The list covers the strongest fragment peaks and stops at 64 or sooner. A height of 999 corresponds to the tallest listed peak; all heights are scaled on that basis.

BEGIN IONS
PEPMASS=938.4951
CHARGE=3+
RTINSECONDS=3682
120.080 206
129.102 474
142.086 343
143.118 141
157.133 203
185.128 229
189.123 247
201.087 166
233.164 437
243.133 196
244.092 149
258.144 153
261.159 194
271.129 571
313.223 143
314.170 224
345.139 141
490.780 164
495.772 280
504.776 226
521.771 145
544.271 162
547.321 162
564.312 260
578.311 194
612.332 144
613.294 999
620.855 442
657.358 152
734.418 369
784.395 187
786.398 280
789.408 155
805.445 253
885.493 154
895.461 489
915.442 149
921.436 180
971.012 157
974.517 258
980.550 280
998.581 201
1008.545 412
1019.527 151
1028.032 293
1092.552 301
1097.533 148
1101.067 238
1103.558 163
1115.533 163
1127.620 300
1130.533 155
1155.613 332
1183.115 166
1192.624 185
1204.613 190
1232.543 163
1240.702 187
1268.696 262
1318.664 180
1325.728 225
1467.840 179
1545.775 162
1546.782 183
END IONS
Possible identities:
1. [+42.0106]-VEADRPGKLFIGGLNTETNEKALEAV (0.99)
Modified residues: acetylation on the N-terminus
Chemical formula: C123H201N33O42
Theoretical neutral mass: 2812.4607 Da
Mass error: +1.0 ppm
Matched intensity: 67%
From protein: RNA-binding motif protein, X chromosome (RBMX, P38159)
Position in protein: 2-27
Labelled peaks:
| m/z | ion |
|---|---|
| 120.080 | Imm-F |
| 142.086 | b1 |
| 157.133 | int(AL-CO) |
| 185.128 | int(AL) |
| 189.123 | y2 |
| 201.087 | int(EA) |
| 233.164 | int(LF-CO) |
| 243.133 | a2 |
| 244.092 | int(NE) |
| 258.144 | int(EK) |
| 261.159 | int(LF) |
| 271.129 | b2 |
| 313.223 | int(KAL) |
| 314.170 | a3 |
| 345.139 | int(NTE) |
| 495.772 | b9-H2O 2+ |
| 504.776 | b9 2+ |
| 578.311 | b10 2+ |
| 613.294 | b5 |
| 805.445 | b15 2+ |
| 895.461 | b8 |
| 971.012 | b18 2+ |
| 974.517 | y9 |
| 980.550 | a9 |
| 1008.545 | b9 |
| 1019.527 | b19-NH3 2+ |
| 1028.032 | b19 2+ |
| 1092.552 | b20 2+ |
| 1103.558 | y10 |
| 1127.620 | a10 |
| 1155.613 | b10 |
| 1183.115 | b22-H2O 2+ |
| 1204.613 | y11 |
| 1240.702 | a11 |
| 1268.696 | b11 |
| 1318.664 | y12 |
| 1325.728 | b12 |
| 1545.775 | y15 |
| 1546.782 | y15 isotope |

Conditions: Species of origin: Homo sapiens. Sample conditions: clinical group: histologically normal; time: fetal; material: ovary; extract: basic reversed-phase peptide fractionation; method: basic reversed-phase fractionation, LTQ Orbitrap Elite; fraction: 22. Fragmentation used: HCD.